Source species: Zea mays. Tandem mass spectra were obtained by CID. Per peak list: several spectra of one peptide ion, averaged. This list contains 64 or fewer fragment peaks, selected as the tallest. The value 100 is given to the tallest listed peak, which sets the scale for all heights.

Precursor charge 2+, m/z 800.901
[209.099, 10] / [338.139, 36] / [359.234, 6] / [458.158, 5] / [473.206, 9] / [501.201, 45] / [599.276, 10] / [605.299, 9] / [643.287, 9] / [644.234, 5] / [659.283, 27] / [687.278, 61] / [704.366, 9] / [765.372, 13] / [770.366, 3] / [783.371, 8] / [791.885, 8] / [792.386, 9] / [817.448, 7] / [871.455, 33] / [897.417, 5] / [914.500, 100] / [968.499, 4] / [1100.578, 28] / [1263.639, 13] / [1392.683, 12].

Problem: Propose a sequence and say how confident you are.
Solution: AHEYWPIVMDIAR (confidence 99%)

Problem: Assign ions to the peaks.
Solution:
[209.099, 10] b_2 / [338.139, 36] b_3 / [359.234, 6] y_3 / [458.158, 5] unknown / [473.206, 9] a_4 / [501.201, 45] b_4 / [599.276, 10] unknown / [605.299, 9] y_5 / [643.287, 9] unknown / [644.234, 5] unknown / [659.283, 27] a_5 / [687.278, 61] b_5 / [704.366, 9] y_6 / [765.372, 13] y_12++ / [770.366, 3] unknown / [783.371, 8] unknown / [791.885, 8] parent-H2O++ / [792.386, 9] parent-H2O++ isotope / [817.448, 7] y_7 / [871.455, 33] unknown / [897.417, 5] b_7 / [914.500, 100] y_8 / [968.499, 4] unknown / [1100.578, 28] y_9 / [1263.639, 13] y_10 / [1392.683, 12] y_11.

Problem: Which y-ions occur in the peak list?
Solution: y3, y5, y6, y7, y8, y9, y10, y11 and y12.

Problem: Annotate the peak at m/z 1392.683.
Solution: The ion observed at m/z 1392.683 is y_11. It represents the last 11 residues (EYWPIVMDIAR), charge 1+.

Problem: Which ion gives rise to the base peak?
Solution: Assignment for m/z 914.500: y_8, i.e. the last 8 residues (PIVMDIAR), charge 1+.